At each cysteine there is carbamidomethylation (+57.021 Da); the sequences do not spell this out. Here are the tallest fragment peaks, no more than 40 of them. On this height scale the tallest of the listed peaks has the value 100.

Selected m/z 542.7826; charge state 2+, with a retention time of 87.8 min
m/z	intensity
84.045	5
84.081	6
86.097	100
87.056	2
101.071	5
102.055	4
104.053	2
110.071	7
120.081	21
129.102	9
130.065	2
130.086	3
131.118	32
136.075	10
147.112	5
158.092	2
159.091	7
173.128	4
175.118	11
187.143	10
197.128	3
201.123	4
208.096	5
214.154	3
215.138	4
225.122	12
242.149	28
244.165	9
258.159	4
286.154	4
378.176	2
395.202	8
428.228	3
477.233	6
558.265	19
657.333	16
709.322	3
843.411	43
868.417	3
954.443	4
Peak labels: 175.118 is y1 +R | 395.202 is y3 +GY | 558.265 is y4 +Y | 657.333 is y5 +V | 843.411 is y6 +W | 242.149 is b2 +LQ | 428.228 is b3 +W | 158.092 is y1-NH3 | 378.176 is y3-NH3 | 954.443 is y7-NH3 | 225.122 is b2-NH3 | 214.154 is a2 | 258.159 is int WV-CO | 286.154 is int WV | 84.045 is immonium Q-NH3 | 86.097 is immonium L/I | 101.071 is immonium Q | 136.075 is immonium Y | 159.091 is immonium W
Best candidate: LQWVYGYR, near certain, 99%
Chemical formula: C53H73N13O12 | Calculated mass: 1083.5502 Da | Cleavages seen: 5 of 7 | Observed mass: 1083.551 Da

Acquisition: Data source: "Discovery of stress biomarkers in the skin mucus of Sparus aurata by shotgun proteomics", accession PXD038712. Sample origin: Sparus aurata. Conditions of this sample: material: skin mucus; treatment: hypoxia. The peptides result from digestion with trypsin. Recorded on Q Exactive.